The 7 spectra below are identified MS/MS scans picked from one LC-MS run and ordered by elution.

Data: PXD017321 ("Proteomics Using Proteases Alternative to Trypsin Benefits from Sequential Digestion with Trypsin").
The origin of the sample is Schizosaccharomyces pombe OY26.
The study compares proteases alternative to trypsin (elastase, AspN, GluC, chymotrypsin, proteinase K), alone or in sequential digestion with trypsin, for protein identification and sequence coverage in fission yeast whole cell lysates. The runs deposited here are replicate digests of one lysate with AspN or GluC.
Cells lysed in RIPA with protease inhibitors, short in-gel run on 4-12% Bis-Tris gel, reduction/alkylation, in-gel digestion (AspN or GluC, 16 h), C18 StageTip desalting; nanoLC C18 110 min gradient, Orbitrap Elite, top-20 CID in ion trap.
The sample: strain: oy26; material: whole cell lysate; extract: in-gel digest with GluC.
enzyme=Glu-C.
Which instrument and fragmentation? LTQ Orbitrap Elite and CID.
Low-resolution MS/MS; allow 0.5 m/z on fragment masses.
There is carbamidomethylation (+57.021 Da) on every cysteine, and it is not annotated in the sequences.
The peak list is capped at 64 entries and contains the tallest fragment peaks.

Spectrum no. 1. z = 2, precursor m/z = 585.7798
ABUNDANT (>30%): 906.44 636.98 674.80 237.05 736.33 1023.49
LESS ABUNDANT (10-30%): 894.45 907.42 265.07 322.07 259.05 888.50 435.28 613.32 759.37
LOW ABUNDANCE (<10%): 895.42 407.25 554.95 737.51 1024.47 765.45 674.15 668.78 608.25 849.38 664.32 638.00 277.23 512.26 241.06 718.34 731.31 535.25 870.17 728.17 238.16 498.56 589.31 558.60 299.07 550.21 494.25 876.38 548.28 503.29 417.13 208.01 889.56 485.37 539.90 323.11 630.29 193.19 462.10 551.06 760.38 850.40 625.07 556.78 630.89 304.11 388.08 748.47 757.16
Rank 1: TYGLKTTEEE
Probability correct: 0.99
Close rivals: none
Fragment matches:
- a2, 237.05
- y2-H2O, 259.05
- b2, 265.07
- y2, 277.23
- b3-H2O, 304.11
- b3, 322.07
- y3-H2O, 388.08
- a4, 407.25
- b4-H2O, 417.13
- b4, 435.28
- y5, 608.25
- b6, 664.32
- y6-H2O, 718.34
- y6, 736.33
- b7-NH3, 748.47
- b7, 765.45
- y7, 849.38
- y7 M+1, 850.40
- b8-H2O, 876.38
- y8-H2O, 888.50
- y8-H2O M+1, 889.56
- b8, 894.45
- b8 M+1, 895.42
- y8, 906.44
- y8 M+1, 907.42
- b9, 1023.49
- b9 M+1, 1024.47

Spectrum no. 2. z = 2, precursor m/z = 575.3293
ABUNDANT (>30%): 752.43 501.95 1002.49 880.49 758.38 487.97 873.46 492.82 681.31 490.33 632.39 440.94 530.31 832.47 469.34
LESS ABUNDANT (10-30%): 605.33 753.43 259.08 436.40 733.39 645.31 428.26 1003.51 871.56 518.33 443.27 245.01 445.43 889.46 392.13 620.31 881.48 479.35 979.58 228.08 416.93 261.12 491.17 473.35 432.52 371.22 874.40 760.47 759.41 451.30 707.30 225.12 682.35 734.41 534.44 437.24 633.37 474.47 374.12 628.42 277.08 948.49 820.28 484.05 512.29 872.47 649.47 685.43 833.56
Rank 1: GIVKAYKELE
Probability correct: 0.99
Close rivals: none
Fragment matches:
- y2, 261.12
- y7 2+, 440.94
- b5-H2O, 451.30
- b5, 469.34
- y8 2+, 490.33
- b9 2+, 501.95
- y4, 518.33
- b6, 632.39
- b6 M+1, 633.37
- y5, 681.31
- y5 M+1, 682.35
- y6, 752.43
- y6 M+1, 753.43
- b7, 760.47
- b8-H2O, 871.56
- y7, 880.49
- y7 M+1, 881.48
- b8, 889.46
- y8, 979.58
- b9, 1002.49
- b9 M+1, 1003.51

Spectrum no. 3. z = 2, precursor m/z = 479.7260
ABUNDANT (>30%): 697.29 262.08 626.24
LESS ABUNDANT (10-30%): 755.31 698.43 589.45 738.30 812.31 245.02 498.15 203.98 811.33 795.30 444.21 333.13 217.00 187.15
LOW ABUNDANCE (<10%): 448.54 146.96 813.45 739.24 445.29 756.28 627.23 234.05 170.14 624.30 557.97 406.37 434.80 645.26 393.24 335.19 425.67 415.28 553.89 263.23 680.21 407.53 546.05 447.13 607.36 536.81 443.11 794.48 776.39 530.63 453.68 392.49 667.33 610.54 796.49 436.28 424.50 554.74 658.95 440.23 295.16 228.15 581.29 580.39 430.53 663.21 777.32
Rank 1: FNAKYMGQ
Probability correct: 0.99
Close rivals: none
Fragment matches:
- y1, 146.96
- y2, 203.98
- a2, 234.05
- b2-NH3, 245.02
- b2, 262.08
- b3, 333.13
- y3, 335.19
- b4-H2O, 443.11
- b4-NH3, 444.21
- y4, 498.15
- b5, 624.30
- y5, 626.24
- y5 M+1, 627.23
- y6, 697.29
- y6 M+1, 698.43
- b6-NH3, 738.30
- b6-NH3 M+1, 739.24
- b6, 755.31
- b6 M+1, 756.28
- b7-NH3, 795.30
- b7-NH3 M+1, 796.49
- y7, 811.33
- b7, 812.31
- b7 M+1, 813.45

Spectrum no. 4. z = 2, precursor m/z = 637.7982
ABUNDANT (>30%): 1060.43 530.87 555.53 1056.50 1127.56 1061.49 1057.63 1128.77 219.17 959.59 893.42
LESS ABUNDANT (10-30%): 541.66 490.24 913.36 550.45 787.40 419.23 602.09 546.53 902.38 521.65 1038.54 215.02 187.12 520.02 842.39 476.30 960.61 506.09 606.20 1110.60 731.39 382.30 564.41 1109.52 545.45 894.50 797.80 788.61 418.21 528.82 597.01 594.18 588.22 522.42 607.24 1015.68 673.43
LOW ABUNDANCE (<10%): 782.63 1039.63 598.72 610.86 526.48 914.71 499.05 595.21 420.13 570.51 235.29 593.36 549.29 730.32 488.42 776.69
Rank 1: TLTGDNKYYAE
Probability correct: 0.99
Close rivals: none
Fragment matches:
- a2, 187.12
- b2, 215.02
- y2, 219.17
- y3, 382.30
- y9 2+, 530.87
- y5, 673.43
- b7, 730.32
- y6, 787.40
- b8, 893.42
- b8 M+1, 894.50
- y7, 902.38
- y8, 959.59
- y8 M+1, 960.61
- b9-H2O, 1038.54
- b9-H2O M+1, 1039.63
- b9, 1056.50
- b9 M+1, 1057.63
- y9, 1060.43
- y9 M+1, 1061.49
- b10-H2O, 1109.52
- b10-NH3, 1110.60
- b10, 1127.56

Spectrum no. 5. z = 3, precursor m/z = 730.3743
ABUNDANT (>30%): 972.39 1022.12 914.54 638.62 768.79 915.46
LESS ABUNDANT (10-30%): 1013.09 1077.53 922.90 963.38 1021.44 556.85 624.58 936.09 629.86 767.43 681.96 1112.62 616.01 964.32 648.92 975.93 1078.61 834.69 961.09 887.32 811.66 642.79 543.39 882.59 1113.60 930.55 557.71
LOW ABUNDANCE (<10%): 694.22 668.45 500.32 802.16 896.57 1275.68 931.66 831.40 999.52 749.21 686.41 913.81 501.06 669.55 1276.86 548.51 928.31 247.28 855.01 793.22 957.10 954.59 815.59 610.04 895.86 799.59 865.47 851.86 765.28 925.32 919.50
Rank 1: VDVLGKDGTNIYPTQNQVVE
Probability correct: 0.90
Close rivals: none
Fragment matches:
- y2, 247.28
- b10 2+, 500.32
- b11 2+, 556.85
- b12 2+, 638.62
- b8-NH3, 767.43
- y8-H2O, 896.57
- y8, 914.54
- y8 M+1, 915.46
- b17 2+, 922.90
- b18 2+, 972.39
- b10, 999.52
- b19 2+, 1021.44
- y9, 1077.53
- y9 M+1, 1078.61
- b11, 1112.62
- b11 M+1, 1113.60
- b12, 1275.68
- b12 M+1, 1276.86

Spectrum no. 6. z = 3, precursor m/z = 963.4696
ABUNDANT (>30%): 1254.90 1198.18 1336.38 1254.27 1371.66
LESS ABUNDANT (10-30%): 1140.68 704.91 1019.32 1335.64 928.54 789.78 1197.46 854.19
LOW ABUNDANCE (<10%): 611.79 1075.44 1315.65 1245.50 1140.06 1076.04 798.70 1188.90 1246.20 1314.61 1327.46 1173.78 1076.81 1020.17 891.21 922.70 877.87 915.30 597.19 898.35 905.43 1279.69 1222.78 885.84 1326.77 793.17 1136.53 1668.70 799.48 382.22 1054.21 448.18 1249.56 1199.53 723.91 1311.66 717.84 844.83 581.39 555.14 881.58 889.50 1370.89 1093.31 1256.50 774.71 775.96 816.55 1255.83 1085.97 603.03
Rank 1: RYQKQFSGLIADGIESDQLEDIYAE
Probability correct: 0.99
Close rivals: none
Fragment matches:
- y3, 382.22
- b3, 448.18
- b10 2+, 611.79
- b14 2+, 789.78
- b15 2+, 854.19
- b18 2+, 1019.32
- b19 2+, 1075.44
- b20 2+, 1140.06
- b21 2+, 1197.46
- b22-H2O 2+ or b22-NH3 2+, 1245.50
- b22 2+, 1254.27
- y11, 1311.66
- b23 2+, 1335.64
- b24 2+, 1371.66

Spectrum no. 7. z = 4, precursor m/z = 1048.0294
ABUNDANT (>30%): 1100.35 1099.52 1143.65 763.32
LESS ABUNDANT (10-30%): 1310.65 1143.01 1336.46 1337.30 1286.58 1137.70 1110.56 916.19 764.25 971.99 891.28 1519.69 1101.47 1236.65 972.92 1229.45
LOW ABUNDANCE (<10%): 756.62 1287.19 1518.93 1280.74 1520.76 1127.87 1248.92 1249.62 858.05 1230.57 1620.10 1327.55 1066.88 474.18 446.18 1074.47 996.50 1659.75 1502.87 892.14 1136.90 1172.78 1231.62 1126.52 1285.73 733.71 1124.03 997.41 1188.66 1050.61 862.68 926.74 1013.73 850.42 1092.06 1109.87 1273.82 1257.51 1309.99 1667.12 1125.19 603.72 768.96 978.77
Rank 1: NKPEEVVEFPSQGKFIIVGVPGAFTPPCSSQVPGYIANE
Probability correct: 0.90
Close rivals: none
Fragment matches:
- y4, 446.18
- y7, 763.32
- y7 M+1, 764.25
- b25 3+, 891.28
- b17 2+, 971.99
- b20 2+, 1099.52
- b32 3+, 1143.01
- b35 3+, 1248.92
- b24 2+, 1285.73
- b36 3+, 1286.58
- b25 2+, 1336.46
- y14, 1518.93